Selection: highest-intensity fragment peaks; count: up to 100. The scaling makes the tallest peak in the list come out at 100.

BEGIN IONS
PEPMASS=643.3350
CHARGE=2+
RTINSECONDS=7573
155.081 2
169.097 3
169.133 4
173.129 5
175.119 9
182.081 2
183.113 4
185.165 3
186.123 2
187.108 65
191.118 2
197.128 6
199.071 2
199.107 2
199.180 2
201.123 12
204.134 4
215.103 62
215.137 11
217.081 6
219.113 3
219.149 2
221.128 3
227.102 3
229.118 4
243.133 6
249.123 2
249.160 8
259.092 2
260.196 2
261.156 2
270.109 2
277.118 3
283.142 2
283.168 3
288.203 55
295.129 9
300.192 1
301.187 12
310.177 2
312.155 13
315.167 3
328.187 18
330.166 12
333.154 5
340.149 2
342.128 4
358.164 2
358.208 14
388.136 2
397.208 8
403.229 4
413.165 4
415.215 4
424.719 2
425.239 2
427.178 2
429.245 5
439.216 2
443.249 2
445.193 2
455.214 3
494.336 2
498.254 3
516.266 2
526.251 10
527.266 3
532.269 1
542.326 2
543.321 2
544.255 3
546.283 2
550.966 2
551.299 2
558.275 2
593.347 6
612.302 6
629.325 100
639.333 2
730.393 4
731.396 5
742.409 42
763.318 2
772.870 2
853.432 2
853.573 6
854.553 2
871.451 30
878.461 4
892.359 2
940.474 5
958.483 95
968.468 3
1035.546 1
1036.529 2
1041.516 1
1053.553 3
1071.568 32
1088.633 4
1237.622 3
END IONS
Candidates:
1) DVLSELPEDIR (confidence 0.99)
Chemical formula: C55H92N14O21 | Share of listed intensity explained: 75% | Bond coverage: 9 of 10 | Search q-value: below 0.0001 | Protein match: DUF2267 domain-containing protein (aq_888, O67038) | Protein's organism: Aquifex aeolicus | Observed mass: 1284.655 Da | Order not fixed by the main ion series: D1-V2
Fragment matches: 175.119 -> y1 | 288.203 -> y2 | 403.229 -> y3 | 532.269 -> y4 | 629.325 -> y5 | 315.167 -> y5^2 | 742.409 -> y6 | 871.451 -> y7 | 958.483 -> y8 | 1071.568 -> y9 | 215.103 -> b2 | 328.187 -> b3 | 415.215 -> b4 | 612.302 -> y5-17 | 940.474 -> y8-18 | 1053.553 -> y9-18 | 310.177 -> b3-18 | 397.208 -> b4-18 | 526.251 -> b5-18 | 639.333 -> b6-18 | 187.108 -> a2 | 300.192 -> a3 | 173.129 -> int(LS-28) | 183.113 -> int(LS-18) | 199.071 -> int(SE-18) | 199.107 -> int(PE-28) | 201.123 -> int(LS) | 217.081 -> int(SE) | 227.102 -> int(PE) | 229.118 -> int(DI) | 243.133 -> int(EL) | 312.155 -> int(LSE-18) | 330.166 -> int(LSE) | 342.128 -> int(PED) | 443.249 -> int(LSEL) | 455.214 -> int(LPED)

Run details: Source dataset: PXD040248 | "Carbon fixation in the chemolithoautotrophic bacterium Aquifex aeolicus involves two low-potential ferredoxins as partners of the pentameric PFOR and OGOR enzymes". The sample was prepared from Aquifex aeolicus. Sample conditions: strain: VF5; material: cells; medium: SME mineral medium with thiosulfate under H2/CO2; time: late exponential phase; extract: total protein extract (5% SDS), S-Trap digestion. Proteolysis was carried out with trypsin. Instrument: Q Exactive (fragmentation by HCD).